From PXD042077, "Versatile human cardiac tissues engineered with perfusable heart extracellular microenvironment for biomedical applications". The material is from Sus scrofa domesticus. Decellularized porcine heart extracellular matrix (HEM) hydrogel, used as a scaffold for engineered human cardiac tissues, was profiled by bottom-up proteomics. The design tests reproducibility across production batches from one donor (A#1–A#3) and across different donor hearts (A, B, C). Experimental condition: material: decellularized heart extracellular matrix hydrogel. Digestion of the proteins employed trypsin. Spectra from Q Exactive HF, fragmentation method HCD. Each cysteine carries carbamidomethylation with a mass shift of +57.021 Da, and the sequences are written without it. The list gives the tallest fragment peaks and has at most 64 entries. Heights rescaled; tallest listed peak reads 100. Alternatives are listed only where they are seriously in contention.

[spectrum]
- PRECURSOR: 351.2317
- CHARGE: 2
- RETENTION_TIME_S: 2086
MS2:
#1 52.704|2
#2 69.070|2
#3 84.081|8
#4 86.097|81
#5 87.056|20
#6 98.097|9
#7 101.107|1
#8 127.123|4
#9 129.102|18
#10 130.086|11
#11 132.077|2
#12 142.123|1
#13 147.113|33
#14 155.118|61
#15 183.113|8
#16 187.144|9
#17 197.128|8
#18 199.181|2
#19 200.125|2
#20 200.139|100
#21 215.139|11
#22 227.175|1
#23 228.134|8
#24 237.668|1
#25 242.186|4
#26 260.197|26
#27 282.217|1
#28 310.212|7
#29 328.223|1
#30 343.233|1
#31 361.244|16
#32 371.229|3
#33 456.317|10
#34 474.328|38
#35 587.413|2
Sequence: GLGITIK, 55%; or GGLITIK, 30%; or LGGLTLK, 5%
Precursor neutral mass: 700.449 Da
Peak identities (best match): 200.139 a3 | 86.097 imm L/I | 474.328 y4 | 147.113 y1 | 260.197 y2 | 129.102 y1-18 | 361.244 y3 | 130.086 y1-17 | 215.139 internal-IT | 456.317 y4-18 | 187.144 internal-IT-28 | 84.081 imm K-17 | 228.134 b3 | 197.128 internal-IT-18 | 310.212 internal-ITI-18 | 242.186 y2-18 | 237.668 y4^2 | 328.223 internal-ITI | 343.233 y3-18 | 101.107 imm K